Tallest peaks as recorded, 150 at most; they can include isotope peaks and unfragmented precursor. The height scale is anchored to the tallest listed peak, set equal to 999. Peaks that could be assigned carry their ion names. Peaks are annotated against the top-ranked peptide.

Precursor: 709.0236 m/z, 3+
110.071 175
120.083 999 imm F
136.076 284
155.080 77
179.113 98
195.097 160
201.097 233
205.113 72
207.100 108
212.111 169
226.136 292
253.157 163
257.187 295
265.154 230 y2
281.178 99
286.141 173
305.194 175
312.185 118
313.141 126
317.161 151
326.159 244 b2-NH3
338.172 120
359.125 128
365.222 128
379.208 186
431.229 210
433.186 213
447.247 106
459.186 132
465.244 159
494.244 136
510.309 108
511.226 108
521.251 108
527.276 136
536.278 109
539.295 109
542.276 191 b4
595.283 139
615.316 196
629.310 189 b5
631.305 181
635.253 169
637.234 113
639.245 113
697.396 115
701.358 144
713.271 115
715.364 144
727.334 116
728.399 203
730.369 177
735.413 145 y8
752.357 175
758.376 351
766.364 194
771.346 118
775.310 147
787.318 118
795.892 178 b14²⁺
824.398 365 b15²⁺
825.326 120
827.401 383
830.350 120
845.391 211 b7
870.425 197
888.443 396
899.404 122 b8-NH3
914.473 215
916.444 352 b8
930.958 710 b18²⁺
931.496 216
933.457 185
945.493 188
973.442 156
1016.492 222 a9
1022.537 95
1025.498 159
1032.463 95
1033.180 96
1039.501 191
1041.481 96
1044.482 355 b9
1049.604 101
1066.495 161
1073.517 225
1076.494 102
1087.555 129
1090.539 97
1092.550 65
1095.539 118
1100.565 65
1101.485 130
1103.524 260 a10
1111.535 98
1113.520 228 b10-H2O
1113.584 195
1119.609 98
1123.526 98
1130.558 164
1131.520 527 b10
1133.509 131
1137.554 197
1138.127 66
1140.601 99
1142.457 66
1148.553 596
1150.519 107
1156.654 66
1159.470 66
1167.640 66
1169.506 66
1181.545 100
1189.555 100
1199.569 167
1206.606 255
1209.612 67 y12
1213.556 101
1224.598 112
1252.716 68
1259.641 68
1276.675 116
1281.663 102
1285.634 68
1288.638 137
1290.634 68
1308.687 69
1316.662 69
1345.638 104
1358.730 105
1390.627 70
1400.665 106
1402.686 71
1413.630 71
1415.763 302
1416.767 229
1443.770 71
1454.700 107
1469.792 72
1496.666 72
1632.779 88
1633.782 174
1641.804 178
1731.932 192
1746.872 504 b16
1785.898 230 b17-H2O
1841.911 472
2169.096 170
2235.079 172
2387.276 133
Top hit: WRAQSESAQSKMLSGVGGFV - confident, 99%
Mods: none | Chemical formula: C92H145N27O29S | Precursor error: +3.2 ppm | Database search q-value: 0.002 | Protein match: HLA class II histocompatibility antigen, DR beta 5 chain (HLA-DRB5, Q30154) | Location: 217-236

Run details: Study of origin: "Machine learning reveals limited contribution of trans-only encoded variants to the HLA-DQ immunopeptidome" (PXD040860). Sample from Homo sapiens. Sample details: run type: fraction series; strain: IHW09013; material: HLA-homozygous B lymphoblastoid cells; medium: RPMI with 15% fetal bovine serum and sodium pyruvate; extract: HLA-DQ-bound peptides (SPVL3 antibody affinity eluate); fraction: RP-HPLC fraction 23. No protease was used to prepare these peptides. Measured on TripleTOF 5600.